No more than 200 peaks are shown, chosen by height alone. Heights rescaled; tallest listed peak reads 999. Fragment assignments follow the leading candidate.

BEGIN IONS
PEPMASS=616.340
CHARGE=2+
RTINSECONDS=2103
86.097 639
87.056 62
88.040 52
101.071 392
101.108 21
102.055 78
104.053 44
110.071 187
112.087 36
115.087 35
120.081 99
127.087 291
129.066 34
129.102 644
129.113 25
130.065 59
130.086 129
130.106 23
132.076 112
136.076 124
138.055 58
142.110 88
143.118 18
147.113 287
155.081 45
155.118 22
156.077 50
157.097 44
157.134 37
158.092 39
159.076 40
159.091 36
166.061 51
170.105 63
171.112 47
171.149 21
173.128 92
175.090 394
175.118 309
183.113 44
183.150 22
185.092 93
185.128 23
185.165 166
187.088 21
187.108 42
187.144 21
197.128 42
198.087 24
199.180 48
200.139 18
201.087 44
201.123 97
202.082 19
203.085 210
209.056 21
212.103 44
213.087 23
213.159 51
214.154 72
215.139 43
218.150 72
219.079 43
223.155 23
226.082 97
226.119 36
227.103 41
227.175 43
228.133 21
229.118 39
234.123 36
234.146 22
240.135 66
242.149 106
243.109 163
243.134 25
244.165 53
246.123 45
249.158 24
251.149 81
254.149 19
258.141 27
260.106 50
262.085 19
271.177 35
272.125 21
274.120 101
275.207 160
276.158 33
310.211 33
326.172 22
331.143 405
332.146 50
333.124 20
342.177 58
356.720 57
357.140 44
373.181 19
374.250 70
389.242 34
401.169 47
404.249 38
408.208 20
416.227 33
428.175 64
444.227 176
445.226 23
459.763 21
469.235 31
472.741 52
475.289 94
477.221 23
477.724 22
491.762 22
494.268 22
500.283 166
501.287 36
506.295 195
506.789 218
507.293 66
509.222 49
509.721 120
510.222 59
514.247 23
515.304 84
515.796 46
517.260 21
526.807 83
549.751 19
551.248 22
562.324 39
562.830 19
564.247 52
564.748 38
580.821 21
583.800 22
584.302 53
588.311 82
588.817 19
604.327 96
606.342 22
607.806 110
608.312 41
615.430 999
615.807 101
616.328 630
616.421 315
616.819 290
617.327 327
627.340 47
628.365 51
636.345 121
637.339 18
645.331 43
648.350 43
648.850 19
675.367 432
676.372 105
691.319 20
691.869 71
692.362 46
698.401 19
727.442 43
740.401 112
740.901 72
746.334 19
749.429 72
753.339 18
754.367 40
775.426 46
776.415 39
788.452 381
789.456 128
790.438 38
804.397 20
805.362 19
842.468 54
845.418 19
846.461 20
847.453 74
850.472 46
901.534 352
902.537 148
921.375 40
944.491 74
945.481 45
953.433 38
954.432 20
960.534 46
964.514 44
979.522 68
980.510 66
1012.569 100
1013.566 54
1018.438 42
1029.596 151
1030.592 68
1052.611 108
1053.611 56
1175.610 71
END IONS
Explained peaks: 147.11 is y1, 275.21 is y2, 404.25 is y3, 475.29 is y4, 604.33 is y5, 675.37 is y6, 788.45 is y7, 901.53 is y8, 1029.60 is y9, 515.30 is y9^2, 580.82 is y10^2, 203.09 is b2, 331.14 is b3, 444.23 is b4, 129.10 is y1-18, 130.09 is y1-17, 1012.57 is y9-17, 506.30 is y9-18^2, 506.79 is y9-17^2, 175.09 is a2, 272.13 is int AEA, 401.17 is int AEAE, 86.10 is immonium L/I, 101.07 is immonium Q, 101.11 is immonium K, 102.06 is immonium E, 104.05 is immonium M, 332.15 is b3 13C, 507.29 is y9-17^2 13C, 676.37 is y6 13C, 789.46 is y7 13C, 902.54 is y8 13C, 1013.57 is y9-17 13C, 1030.59 is y9 13C
First choice: AMQLIAEAEKK
Match confidence: 0.99
Formula: C53H94N14O17S
Matched intensity: 37%
Probable co-eluting peptide: NQVAM[+15.9949]NPNNTIFDAKR/3 at m/z 616.97, with 175.12 is y1, 243.11 is b2, 342.18 is b3, 374.25 is y3, 636.35 is y5, 749.43 is y6, 850.47 is y7, 964.51 is y8, 1175.61 is y10

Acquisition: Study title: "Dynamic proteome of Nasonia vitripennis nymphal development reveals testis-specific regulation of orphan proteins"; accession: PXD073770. Species of origin: Nasonia vitripennis. Peptides were generated by digestion with trypsin. For these measurements the instrument was Q Exactive HF.